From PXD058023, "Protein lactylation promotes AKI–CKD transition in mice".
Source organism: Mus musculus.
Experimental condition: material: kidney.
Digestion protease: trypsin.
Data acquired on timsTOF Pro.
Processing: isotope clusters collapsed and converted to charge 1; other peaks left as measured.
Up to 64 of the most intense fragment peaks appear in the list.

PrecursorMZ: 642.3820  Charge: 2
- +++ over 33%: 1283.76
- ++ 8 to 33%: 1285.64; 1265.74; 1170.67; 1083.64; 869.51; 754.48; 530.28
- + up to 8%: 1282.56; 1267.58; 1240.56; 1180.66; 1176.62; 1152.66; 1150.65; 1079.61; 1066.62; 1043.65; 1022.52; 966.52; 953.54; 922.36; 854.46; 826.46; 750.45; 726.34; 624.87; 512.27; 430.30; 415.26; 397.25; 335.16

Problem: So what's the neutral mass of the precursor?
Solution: 1282.749 Da, which is the difference m/z − 1.00728 multiplied by 2.

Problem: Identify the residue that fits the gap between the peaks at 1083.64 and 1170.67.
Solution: gap=87.03; residue=serine (S); residue mass=87.03

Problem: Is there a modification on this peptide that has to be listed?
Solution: Yes, this peptide carries hydroxyisobutyrylation on K3.

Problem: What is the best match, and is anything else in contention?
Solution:
1. LSK(+86.04)DPNIVIAK (prob. 0.90)

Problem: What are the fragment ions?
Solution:
- 397.25: b3-H2O
- 415.26: b3
- 430.30: y4
- 512.27: b4-H2O
- 530.28: b4
- 754.48: y7
- 854.46: b7
- 869.51: y8
- 953.54: b8
- 1066.62: b9
- 1083.64: y9
- 1152.66: y10-H2O
- 1170.67: y10
- 1283.76: precursor

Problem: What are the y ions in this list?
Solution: y4, y7, y8, y9 and y10.

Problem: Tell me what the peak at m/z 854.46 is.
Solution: mz=854.46; ion=b7; description=the first 7 residues (LSKDPNI), charge 1+